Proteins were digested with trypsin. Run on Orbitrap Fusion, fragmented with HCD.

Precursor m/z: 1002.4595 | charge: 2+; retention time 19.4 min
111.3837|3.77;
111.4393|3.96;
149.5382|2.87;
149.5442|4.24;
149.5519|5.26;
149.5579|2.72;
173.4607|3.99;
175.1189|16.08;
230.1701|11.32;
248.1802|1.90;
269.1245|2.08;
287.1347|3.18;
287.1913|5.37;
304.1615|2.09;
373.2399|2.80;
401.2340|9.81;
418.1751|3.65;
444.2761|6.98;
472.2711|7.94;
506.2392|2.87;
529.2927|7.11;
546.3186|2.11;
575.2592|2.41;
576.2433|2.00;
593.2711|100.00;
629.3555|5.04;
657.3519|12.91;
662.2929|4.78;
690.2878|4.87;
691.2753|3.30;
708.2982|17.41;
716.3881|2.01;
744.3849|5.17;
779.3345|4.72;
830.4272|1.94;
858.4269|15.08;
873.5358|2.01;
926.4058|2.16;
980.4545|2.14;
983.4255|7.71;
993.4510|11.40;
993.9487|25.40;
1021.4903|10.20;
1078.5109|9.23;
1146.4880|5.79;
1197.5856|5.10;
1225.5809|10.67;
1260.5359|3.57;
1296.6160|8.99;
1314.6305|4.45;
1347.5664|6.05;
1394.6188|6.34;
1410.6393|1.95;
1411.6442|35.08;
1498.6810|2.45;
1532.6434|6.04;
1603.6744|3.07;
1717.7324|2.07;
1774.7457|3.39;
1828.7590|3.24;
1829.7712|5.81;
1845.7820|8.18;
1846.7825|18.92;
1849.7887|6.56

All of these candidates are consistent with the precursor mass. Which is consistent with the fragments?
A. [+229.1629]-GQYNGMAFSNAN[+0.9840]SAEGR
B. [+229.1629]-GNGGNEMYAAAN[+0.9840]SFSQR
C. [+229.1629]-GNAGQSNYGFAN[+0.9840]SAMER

C
How many b and y ions match? 4 for A, 6 for B and 27 for C.

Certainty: 99%
Ion assignments: y1 175.1189, y2 304.1615, y4 506.2392, y5 593.2711, y6 708.2982, y7 779.3345, y8 926.4058, y9 983.4255, y10 1146.4880, y11 1260.5359, y12 1347.5664, y14 1532.6434, y15 1603.6744, y16 1717.7324, b1 287.1913, b2 401.2340, b3 472.2711, b4 529.2927, b5 657.3519, b6 744.3849, b7 858.4269, b8 1021.4903, b9 1078.5109, b10 1225.5809, b11 1296.6160, b12 1411.6442, b13 1498.6810, y2-NH3 287.1347, y3-NH3 418.1751, y5-H2O 575.2592, y5-NH3 576.2433, y6-H2O 690.2878, y6-NH3 691.2753, b12-NH3 1394.6188, a2 373.2399, a3 444.2761, a5 629.3555, a6 716.3881, a7 830.4272, a10 1197.5856, prec-H2O++ 993.4510, prec-NH3++ 993.9487, tag ion 230.1701